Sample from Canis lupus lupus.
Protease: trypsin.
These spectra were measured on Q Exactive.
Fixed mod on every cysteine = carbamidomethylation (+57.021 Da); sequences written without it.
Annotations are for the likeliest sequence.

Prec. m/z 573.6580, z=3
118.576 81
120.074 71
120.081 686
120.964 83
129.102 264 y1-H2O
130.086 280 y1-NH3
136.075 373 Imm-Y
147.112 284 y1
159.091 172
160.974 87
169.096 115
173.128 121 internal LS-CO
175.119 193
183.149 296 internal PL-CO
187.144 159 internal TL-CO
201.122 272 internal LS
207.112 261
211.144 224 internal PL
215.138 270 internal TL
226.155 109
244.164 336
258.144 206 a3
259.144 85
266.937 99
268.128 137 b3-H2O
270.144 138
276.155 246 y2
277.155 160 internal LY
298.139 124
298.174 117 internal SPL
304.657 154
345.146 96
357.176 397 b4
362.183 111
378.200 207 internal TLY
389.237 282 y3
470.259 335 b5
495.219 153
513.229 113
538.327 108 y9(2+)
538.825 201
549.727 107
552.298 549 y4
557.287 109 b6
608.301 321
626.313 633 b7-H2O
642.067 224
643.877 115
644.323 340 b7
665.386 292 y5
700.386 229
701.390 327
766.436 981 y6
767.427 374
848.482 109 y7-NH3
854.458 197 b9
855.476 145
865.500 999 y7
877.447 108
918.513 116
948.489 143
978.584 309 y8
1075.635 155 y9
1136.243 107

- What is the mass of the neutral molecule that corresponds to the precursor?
  Mass (neutral) 1717.952 Da, computed as (m/z − 1.00728) × 3.

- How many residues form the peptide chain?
  The peptide has 16 residues.

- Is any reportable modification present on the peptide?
  No modification to report.

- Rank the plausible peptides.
  PSTALSSPLVTLYLEK
Assignment confidence: 99%
Alternatives: none

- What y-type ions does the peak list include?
  y1, y2, y3, y4, y5, y6, y7, y8 and y9.

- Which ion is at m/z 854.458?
  That peak, m/z 854.458, is b9: the first 9 residues (PSTALSSPL), charge 1+.